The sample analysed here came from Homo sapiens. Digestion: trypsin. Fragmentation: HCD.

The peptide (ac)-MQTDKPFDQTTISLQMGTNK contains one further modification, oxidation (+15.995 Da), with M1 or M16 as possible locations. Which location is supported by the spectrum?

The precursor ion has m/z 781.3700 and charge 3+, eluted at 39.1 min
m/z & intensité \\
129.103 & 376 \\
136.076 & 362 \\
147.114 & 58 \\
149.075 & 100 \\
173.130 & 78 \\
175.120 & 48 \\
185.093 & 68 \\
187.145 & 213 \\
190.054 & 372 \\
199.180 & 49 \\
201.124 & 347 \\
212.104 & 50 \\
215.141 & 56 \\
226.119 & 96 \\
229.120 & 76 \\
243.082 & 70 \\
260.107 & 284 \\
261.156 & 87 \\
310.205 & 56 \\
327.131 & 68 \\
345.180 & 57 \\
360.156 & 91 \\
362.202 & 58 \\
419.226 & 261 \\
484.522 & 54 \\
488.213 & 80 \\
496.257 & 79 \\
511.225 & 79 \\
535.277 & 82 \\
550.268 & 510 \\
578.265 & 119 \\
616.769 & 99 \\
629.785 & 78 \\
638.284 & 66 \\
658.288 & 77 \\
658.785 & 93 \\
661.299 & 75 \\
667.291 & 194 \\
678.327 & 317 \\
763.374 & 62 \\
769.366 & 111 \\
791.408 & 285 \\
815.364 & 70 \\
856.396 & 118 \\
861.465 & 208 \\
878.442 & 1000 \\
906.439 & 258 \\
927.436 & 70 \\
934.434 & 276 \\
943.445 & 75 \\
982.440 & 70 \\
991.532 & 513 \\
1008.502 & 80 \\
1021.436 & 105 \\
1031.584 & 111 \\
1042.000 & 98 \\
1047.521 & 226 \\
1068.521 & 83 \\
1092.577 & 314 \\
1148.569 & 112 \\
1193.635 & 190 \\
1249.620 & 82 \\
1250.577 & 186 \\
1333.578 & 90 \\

The modified residue is M1: (ac)-M(ox)QTDKPFDQTTISLQMGTNK. M1 fits y(5)+ at 550.268, y(8)+ at 878.442 and y(9)+ at 991.532; the alternative, M16, fails to.

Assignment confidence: 0.99
Interpreted peaks: 147.11 [y(1)+] | 261.16 [y(2)+] | 362.20 [y(3)+] | 419.23 [y(4)+] | 550.27 [y(5)+] | 678.33 [y(6)+] | 791.41 [y(7)+] | 878.44 [y(8)+] | 991.53 [y(9)+] | 1092.58 [y(10)+] | 1193.64 [y(11)+] | 190.05 [b(1)+] | 1021.44 [b(8)+] | 511.23 [b(8)++] | 129.10 [y(1)-H2O+] | 345.18 [y(3)-NH3+] | 661.30 [y(6)-NH3+] | 1068.52 [y(19)-NH3++] | 616.77 [b(10)-H2O++] | 1333.58 [b(11)-H2O+] | 667.29 [b(11)-H2O++] | 982.44 [b(17)-NH3++] | 173.13 [int(IS-CO)] | 187.15 [int(TI-CO)] | 201.12 [int(IS)] | 215.14 [int(TI)] | 260.11 [int(QM)] | 360.16 [int(PFD)] | 488.21 [int(PFDQ)]